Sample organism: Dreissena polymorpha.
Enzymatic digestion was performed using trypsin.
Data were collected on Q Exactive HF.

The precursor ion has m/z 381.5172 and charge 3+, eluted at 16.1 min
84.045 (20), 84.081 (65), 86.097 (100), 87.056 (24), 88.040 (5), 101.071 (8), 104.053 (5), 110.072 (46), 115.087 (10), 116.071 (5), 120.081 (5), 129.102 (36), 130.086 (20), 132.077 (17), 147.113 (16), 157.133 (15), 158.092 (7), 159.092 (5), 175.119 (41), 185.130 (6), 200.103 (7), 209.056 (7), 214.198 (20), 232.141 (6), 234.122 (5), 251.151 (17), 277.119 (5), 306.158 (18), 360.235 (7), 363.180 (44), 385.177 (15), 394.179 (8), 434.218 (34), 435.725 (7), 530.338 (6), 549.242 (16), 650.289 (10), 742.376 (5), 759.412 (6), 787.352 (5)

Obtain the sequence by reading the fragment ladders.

From precursor m/z 381.5172 and charge 3+, the neutral mass comes to 1141.530 Da.

For the y series, read from the C-terminus and start from water plus a proton (19.018):
y1 175.119: +156.101 = R
y2 306.158: +131.039 = M
y3 363.180: +57.022 = G
y4 434.218: +71.038 = A
y5 549.242: +115.024 = D
y6 650.289: +101.047 = T
y7 787.352: +137.063 = H
Difference between MH+ and the last y ion: 355.19 = an unread stretch

These singly charged ions give only part of the sequence: [355.19]HTDAGMR.

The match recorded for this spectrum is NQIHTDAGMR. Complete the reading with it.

The gap of 355.19 is NQI, calculated 355.186.
Total: 1141.530 Da calculated, 1141.530 Da from the precursor.

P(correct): 99%
Identified fragments: 84.05 -> Imm-Q-NH3 | 86.10 -> Imm-L/I | 87.06 -> a1 | 88.04 -> Imm-D | 101.07 -> Imm-Q | 104.05 -> Imm-M | 110.07 -> Imm-H | 158.09 -> y1-NH3 | 175.12 -> y1 | 251.15 -> IH internal | 306.16 -> y2 | 363.18 -> y3 | 385.18 -> y7-H2O++ | 394.18 -> y7++ | 434.22 -> y4 | 549.24 -> y5 | 650.29 -> y6 | 787.35 -> y7